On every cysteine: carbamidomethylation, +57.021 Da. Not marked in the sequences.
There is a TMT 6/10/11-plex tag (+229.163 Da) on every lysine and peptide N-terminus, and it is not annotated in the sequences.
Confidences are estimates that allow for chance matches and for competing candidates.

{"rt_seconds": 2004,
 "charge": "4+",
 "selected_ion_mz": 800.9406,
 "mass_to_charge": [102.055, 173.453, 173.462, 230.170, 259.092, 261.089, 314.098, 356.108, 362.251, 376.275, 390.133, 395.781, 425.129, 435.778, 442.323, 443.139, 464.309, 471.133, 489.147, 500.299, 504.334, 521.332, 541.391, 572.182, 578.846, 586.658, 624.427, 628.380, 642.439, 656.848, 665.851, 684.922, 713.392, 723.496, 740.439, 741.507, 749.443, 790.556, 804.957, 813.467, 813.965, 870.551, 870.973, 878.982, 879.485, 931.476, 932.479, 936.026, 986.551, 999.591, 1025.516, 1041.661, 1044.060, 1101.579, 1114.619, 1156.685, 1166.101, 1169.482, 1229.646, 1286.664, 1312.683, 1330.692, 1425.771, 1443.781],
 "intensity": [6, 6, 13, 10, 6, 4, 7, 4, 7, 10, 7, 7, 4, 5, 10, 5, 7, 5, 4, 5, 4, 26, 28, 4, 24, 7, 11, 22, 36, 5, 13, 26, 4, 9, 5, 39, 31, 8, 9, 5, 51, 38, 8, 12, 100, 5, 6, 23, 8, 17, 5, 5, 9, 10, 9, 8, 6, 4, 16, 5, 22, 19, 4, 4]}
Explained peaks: 102.055 is immonium E, 230.170 is tag ion, 259.092 is internal-EE, 261.089 is internal-ME, 376.275 is y1, 390.133 is internal-MEE, 395.781 is y3++, 442.323 is b2, 464.309 is y4++, 489.147 is internal-EEDD, 521.332 is y5++, 541.391 is b3, 578.846 is y6++, 586.658 is y11+++, 624.427 is b4-H2O, 628.380 is y7++, 642.439 is b4, 684.922 is y8++, 723.496 is b5-H2O, 740.439 is y9-H2O++, 741.507 is b5, 749.443 is y9++, 790.556 is y3, 804.957 is y10-H2O++, 813.965 is y10++, 870.551 is b6, 870.973 is y11-NH3++, 879.485 is y11++, 936.026 is y12++, 986.551 is y13++, 999.591 is b7, 1041.661 is y5, 1044.060 is y14++, 1101.579 is y15++, 1114.619 is b8, 1156.685 is y6, 1166.101 is y16++, 1229.646 is b9, 1312.683 is b10-H2O, 1330.692 is b10, 1425.771 is b11-H2O, 1443.781 is b11
Best match: VLVTVEEDDTIMEELVDNHGKK
Match confidence: 0.99
Not ruled out: none
Molecular formula: C131[13C]12H237N30[15N]3O46S; Monoisotopic mass: 3199.7255 Da; Mass error: +2.4 ppm; Bond coverage: 19 of 21; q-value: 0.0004; Taxon: Homo sapiens; Observed mass: 3199.733 Da; Residues whose order the peaks leave open: V1-L2, G20-K21

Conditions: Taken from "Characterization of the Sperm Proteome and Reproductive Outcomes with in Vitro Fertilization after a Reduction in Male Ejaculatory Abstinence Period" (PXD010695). The sample originates from Homo sapiens. The protein sample was treated with trypsin for digestion. The instrument was Orbitrap Fusion, and the fragmentation method was HCD.